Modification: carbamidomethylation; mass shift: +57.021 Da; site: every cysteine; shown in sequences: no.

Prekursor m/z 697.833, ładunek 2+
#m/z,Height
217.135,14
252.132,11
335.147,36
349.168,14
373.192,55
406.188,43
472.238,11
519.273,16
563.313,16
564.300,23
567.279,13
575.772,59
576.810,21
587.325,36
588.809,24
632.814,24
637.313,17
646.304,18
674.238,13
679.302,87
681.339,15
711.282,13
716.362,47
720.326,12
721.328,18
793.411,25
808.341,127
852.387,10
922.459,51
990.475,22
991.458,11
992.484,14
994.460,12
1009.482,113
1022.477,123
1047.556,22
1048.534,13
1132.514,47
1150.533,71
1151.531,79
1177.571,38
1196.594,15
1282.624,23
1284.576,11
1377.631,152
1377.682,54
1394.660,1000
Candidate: MIQK[hydroxyisobutyryl]ECLACR, fairly confident
Mods: hydroxyisobutyrylation on K4 | Formula: C56H99N17O18S3 | Protein: Sarcosine dehydrogenase, mitochondrial (Sardh, Q99LB7) | Measured neutral mass: 1393.651 Da | Order not shown by the fragments: M1-I2, C9-R10
What each peak is:
1394.660	precursor
808.341	y(6)
1022.477	y(7)
679.302	y(5)
1151.531	y(8) iso1
1150.533	y(8)
575.772	y(8)²⁺
373.192	b(3)
716.362	b(5)
1132.514	y(8)-H2O
406.188	y(3)
587.325	b(4)
335.147	y(2)
519.273	y(4)
217.135	a(2)
472.238	int(QK[hydroxyisobutyryl]E)

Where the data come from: Species sampled: Mus musculus. Conditions of this sample: material: kidney. Proteins were cut into peptides with trypsin. For these measurements the instrument was timsTOF Pro. Note that fragments of known charge are reported as if singly charged.